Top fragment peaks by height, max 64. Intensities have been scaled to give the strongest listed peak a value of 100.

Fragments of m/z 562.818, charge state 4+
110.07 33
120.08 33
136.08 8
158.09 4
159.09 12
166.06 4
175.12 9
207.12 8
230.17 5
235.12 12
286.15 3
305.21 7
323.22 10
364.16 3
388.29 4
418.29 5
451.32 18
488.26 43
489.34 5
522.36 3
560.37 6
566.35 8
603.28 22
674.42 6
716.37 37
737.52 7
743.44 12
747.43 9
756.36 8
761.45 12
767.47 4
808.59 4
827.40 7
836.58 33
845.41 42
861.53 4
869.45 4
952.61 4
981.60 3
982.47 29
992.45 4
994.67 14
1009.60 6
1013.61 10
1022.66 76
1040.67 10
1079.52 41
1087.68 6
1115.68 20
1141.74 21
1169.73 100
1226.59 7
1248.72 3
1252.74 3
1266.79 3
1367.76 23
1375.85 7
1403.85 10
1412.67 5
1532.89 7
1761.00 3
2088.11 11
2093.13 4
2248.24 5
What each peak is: 110.07 is imm H, 120.08 is imm F, 158.09 is y1-NH3, 159.09 is imm W, 175.12 is y1, 207.12 is internal-PH-CO, 235.12 is internal-PH, 286.15 is y3-NH3, 305.21 is whole tag, 364.16 is internal-PHE, 488.26 is y5, 603.28 is y6, 716.37 is y7, 737.52 is b1, 808.59 is a2, 827.40 is y8-H2O, 836.58 is b2, 845.41 is y8, 982.47 is y9, 994.67 is a3, 1022.66 is b3, 1079.52 is y10, 1141.74 is a4, 1169.73 is b4, 1226.59 is y11, 1266.79 is b5, 1375.85 is a6, 1403.85 is b6, 1412.67 is y12, 1532.89 is b7, 1761.00 is b9, 2248.24 is p
Potential peptides:
#1 (tmtpro)-K(tmtpro)VWFPHELDGQGAR: 99%
Molecular formula: C91[13C]14H160N24[15N]4O26; Theoretical neutral mass: 2247.2410 Da; Backbone bonds with an ion: 10 of 13; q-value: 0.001; Observed mass: 2247.243 Da

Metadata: Taxonomy: Rattus norvegicus. Sample conditions: material: hippocampus; time: young adult (8 weeks old at start); tmt mix: ethanol gavage and water gavage rats; fraction: 14. Proteins were cut into peptides with trypsin. The instrument was Q Exactive HF.